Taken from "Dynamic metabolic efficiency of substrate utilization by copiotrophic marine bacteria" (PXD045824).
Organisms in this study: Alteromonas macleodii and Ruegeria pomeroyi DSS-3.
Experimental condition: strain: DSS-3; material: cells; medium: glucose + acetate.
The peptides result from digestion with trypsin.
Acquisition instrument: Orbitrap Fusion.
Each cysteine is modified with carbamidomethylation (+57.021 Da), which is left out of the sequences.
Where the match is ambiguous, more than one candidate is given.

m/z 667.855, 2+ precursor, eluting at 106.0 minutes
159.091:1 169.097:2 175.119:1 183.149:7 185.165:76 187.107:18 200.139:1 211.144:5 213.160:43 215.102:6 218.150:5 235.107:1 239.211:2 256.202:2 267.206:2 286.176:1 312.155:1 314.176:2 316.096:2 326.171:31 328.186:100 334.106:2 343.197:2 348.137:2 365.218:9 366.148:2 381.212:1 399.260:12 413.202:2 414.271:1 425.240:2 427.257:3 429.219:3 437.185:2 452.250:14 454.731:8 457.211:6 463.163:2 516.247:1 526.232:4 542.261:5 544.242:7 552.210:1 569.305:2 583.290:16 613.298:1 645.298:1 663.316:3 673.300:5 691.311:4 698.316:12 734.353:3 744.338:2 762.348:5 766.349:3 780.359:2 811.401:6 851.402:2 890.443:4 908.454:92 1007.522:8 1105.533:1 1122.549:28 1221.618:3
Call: LVDVPLDMSFAK
Estimated confidence: 0.99
Next best: none found
Molecular formula: C61H99N13O18S | Calculated mass: 1333.6952 Da | Share of listed intensity explained: 89% | Cleavages seen: 10 of 11 | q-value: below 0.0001 | Protein match: Glucose-6-phosphate 1-dehydrogenase (zwf-1, Q5LRS7) | Location: 390-401 | Protein's organism: Ruegeria pomeroyi | Neutral mass: 1333.695 Da
Annotated peaks: int(PL-CO) (183.149); a2 (185.165); int(VD-CO) (187.107); y2-H2O (200.139); int(PL) (211.144); b2 (213.160); int(VD) (215.102); y2 (218.150); int(SF) (235.107); int(DVP) (312.155); int(DMS-H2O) (316.096); int(PLD) (326.171); b3 (328.186); int(DMS) (334.106); int(MSF-H2O) (348.137); y3 (365.218); int(MSF) (366.148); a4 (399.260); int(DVPL) (425.240); b4 (427.257); int(MSFA) (437.185); y4 (452.250); y8^2 (454.731); int(PLDM) (457.211); int(PLDMS) (544.242); y5 (583.290); int(PLDMSF) (691.311); y6 (698.316); y7 (811.401); y8-H2O (890.443); y8 (908.454); y9 (1007.522); y10 (1122.549); y11 (1221.618)